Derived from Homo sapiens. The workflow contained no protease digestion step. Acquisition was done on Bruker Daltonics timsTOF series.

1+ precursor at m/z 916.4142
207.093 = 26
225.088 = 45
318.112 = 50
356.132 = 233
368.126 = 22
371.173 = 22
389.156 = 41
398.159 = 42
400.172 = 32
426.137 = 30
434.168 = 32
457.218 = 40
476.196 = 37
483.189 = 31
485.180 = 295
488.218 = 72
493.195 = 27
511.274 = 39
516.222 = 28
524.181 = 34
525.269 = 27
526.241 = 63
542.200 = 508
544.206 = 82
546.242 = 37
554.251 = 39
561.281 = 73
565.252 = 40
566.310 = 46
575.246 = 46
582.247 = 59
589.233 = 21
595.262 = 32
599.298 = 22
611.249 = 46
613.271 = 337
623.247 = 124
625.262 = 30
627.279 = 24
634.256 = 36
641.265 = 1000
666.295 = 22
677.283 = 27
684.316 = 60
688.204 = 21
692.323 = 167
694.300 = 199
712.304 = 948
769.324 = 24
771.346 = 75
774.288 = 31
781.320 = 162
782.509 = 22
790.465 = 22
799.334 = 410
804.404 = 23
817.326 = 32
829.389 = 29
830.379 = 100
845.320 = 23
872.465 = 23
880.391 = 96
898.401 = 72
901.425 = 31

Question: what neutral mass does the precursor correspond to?
A neutral mass of 915.407 Da follows from (m/z − 1.00728) × 1.

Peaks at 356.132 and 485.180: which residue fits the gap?
Peak-to-peak difference 129.048; matches glutamate (E), residue mass 129.043.

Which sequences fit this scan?
1. SHMEGVASV: 99%

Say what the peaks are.
  318.112 MEG internal
  356.132 b3
  485.180 b4
  524.181 b5-H2O
  542.200 b5
  561.281 y6
  613.271 a6
  623.247 b6-H2O
  641.265 b6
  684.316 a7
  692.323 y7
  694.300 b7-H2O
  712.304 b7
  771.346 a8
  781.320 b8-H2O
  799.334 b8
  829.389 y8
  898.401 precursor-H2O